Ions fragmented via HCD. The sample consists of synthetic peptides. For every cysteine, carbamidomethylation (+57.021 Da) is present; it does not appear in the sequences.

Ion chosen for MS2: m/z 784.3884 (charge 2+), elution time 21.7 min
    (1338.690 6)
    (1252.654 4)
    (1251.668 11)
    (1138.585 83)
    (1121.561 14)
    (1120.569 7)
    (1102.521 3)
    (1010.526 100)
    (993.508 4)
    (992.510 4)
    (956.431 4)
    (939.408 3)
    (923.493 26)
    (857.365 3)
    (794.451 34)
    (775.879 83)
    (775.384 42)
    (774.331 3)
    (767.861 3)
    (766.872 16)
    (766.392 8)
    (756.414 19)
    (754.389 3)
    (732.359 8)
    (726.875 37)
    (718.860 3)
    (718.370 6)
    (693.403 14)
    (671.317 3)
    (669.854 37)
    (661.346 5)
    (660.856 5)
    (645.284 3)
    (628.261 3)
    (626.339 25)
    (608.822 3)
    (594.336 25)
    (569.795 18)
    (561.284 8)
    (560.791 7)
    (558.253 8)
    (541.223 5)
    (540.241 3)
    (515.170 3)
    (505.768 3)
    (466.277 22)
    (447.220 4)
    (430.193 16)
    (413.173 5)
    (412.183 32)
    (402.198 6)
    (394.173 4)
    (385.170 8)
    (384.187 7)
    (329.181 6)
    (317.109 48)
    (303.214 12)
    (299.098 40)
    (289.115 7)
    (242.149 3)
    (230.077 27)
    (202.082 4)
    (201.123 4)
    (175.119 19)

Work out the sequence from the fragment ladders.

The precursor's neutral mass is 1566.762 Da, given m/z 784.3884 and charge 2+.

y series (read from the C-terminus; start 19.018, water plus a proton):
y1 175.119: +156.101 = R
y2 303.214: +128.095 = K
y3 466.277: +163.063 = Y
y4 594.336: +128.059 = Q
y5 693.403: +99.067 = V
y6 794.451: +101.048 = T
y7 923.493: +129.042 = E
y8 1010.526: +87.033 = S
y9 1138.585: +128.059 = Q
y10 1251.668: +113.083 = L/I
y11 1338.690: +87.022 = S
MH+ - last y ion: 229.08 = a gap that may be D + N (this step gives no order)

From the N-terminus, the b series, with one proton (1.007) as its origin:
b2 230.077: +229.070 = a gap that may be D + N (this step gives no order)
b3 317.109: +87.032 = S
b4 430.193: +113.084 = L/I
b5 558.253: +128.060 = Q
b6 645.284: +87.031 = S
b7 774.331: +129.047 = E

These singly charged ions give only part of the sequence: {229.070}SLQSETVQYKR. Any L could be I.

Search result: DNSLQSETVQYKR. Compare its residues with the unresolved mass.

DN weighs 229.070, for the gap of 229.070.
Calculated mass 1566.764 Da; observed 1566.762 Da.

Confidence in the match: 99%
Assigned peaks: 175.119 is y(1) | 201.123 is internal-SL | 202.082 is a(2) | 230.077 is b(2) | 242.149 is internal-LQ | 289.115 is a(3) | 299.098 is b(3)-H2O | 303.214 is y(2) | 317.109 is b(3) | 329.181 is internal-SLQ | 402.198 is a(4) | 412.183 is b(4)-H2O | 430.193 is b(4) | 466.277 is y(3) | 505.768 is y(8)^2 | 540.241 is b(5)-H2O | 541.223 is b(5)-NH3 | 558.253 is b(5) | 560.791 is y(9)-H2O^2 | 561.284 is y(9)-NH3^2 | 569.795 is y(9)^2 | 594.336 is y(4) | 626.339 is y(10)^2 | 628.261 is b(6)-NH3 | 645.284 is b(6) | 661.346 is y(11)-NH3^2 | 669.854 is y(11)^2 | 693.403 is y(5) | 726.875 is y(12)^2 | 774.331 is b(7) | 775.384 is precursor-H2O^2 | 775.879 is precursor-NH3^2 | 794.451 is y(6) | 857.365 is b(8)-H2O | 923.493 is y(7) | 956.431 is b(9)-H2O | 992.510 is y(8)-H2O | 993.508 is y(8)-NH3 | 1010.526 is y(8) | 1120.569 is y(9)-H2O | 1121.561 is y(9)-NH3 | 1138.585 is y(9) | 1251.668 is y(10) | 1338.690 is y(11)